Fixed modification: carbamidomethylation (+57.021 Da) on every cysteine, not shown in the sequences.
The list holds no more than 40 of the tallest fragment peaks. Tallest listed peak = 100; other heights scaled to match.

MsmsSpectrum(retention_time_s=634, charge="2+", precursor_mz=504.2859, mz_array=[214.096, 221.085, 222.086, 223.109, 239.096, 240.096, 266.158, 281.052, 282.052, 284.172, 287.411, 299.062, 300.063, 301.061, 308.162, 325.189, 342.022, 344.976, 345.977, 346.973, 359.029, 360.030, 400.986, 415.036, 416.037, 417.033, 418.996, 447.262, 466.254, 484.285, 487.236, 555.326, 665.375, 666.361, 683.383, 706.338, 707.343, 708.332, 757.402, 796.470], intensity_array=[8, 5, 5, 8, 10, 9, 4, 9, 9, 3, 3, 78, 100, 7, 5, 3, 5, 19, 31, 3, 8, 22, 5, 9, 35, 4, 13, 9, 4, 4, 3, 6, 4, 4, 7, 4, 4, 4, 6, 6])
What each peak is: 447.262: y7^2, 683.383: y5, 555.326: y4, 796.470: y6, 308.162: b3-17, 484.285: y3, 666.361: y5-17, 284.172: y2, 325.189: b3
Shortlist:
  NPLQAK[Lactyl]HK, 0.40
Observed mass: 1006.557 Da

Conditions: The biological source of the sample is Homo sapiens. Experimental condition: strain: HepG2; material: cells; health: hepatoblastoma; genotype: wild type; extract: lysine lactylation peptide enrichment (pan anti-Kla). The digesting enzyme was trypsin. MS instrument: Q Exactive HF | fragmentation: HCD.